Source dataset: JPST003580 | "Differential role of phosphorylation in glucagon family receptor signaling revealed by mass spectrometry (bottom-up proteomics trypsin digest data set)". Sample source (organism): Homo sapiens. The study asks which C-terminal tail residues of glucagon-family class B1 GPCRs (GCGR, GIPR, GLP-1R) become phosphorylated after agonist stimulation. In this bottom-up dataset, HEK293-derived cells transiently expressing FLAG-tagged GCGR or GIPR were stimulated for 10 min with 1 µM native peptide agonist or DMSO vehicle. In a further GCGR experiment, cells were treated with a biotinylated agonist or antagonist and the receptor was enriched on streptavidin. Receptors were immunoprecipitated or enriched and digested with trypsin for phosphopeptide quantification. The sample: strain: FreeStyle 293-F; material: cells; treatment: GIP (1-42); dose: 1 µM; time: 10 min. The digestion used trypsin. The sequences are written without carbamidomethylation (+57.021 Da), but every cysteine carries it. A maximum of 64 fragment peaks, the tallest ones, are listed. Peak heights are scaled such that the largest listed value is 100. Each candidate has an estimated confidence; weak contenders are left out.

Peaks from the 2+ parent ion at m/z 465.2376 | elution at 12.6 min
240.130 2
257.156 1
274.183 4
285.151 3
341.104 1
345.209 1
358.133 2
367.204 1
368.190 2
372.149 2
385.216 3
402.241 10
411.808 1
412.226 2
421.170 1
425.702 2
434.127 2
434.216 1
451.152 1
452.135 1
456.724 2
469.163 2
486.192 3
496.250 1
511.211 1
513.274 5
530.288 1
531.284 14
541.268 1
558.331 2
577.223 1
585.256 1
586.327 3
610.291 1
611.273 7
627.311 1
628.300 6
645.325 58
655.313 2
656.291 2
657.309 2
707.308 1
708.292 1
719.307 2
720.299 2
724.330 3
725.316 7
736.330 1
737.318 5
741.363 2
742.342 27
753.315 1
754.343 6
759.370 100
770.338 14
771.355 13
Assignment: AAAAGGPCVR (very low, 30%); else another sequence or form (medium, 70%)
Peak labels: y2 at 274.183; y3 at 434.216; y6 at 645.325; b4 at 285.151; b7 at 496.250; b8 at 656.291; y2-17 at 257.156; precursor-17^2 at 456.724